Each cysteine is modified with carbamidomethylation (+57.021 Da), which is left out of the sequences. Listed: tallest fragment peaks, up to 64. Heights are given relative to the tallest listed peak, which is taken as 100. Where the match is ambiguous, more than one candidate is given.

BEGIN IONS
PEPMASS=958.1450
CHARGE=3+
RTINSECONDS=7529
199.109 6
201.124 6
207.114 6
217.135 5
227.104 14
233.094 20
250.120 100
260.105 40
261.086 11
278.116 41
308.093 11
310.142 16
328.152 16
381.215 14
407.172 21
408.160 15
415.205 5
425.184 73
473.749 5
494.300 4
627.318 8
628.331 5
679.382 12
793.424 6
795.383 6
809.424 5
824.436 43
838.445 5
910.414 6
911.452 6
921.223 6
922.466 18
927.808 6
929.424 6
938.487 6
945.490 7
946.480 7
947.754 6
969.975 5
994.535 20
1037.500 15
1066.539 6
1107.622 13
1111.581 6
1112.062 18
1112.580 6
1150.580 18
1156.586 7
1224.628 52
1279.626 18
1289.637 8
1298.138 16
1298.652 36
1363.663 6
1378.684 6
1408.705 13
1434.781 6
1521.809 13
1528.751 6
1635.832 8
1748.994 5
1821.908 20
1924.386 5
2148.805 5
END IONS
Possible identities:
* NYFPETWLWDLKELDENGQLSFK (strong)
Modified residues: none; Share of listed intensity explained: 64%
Interpreted peaks: 250.120 = a2 | 425.184 = b3 | 1224.628 = y20^2+ | 278.116 = b2 | 260.105 = b2-H2O | 407.172 = b3-H2O | 1821.908 = y15 | 1150.580 = y10 | 922.466 = y8 | 1279.626 = y11 | 328.152 = internal PET | 1298.138 = y21^2+ | 310.142 = internal PET-H2O | 408.160 = b3-NH3 | 1037.500 = y9 | 227.104 = internal PE | 381.215 = y3 | 679.382 = y6 | 261.086 = b2-NH3 | 627.318 = internal PETWL | 1289.637 = y21-NH3^2+ | 1635.832 = y14 | 793.424 = y7 | 1363.663 = b22^2+ | 199.109 = internal PE-CO | 911.452 = y15^2+ | 201.124 = internal LS | 809.424 = y14-H2O^2+ | 494.300 = y4

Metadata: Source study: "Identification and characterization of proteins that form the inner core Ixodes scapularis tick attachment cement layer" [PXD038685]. Species listed for the study: Ixodes scapularis and Oryctolagus cuniculus. The study identifies proteins forming the inner core layer of Ixodes scapularis attachment cement, aiming to find targets whose disruption would prevent tick feeding. Cement was isolated by laser-capture microdissection from cryosections of rabbit skin biopsies at sites where adult female ticks had been attached for 6 h or 24 h, and proteins were identified by LC-MS/MS, with unfed tick mouthparts used for comparison. Digest: trypsin. Instrument used: Q Exactive HF.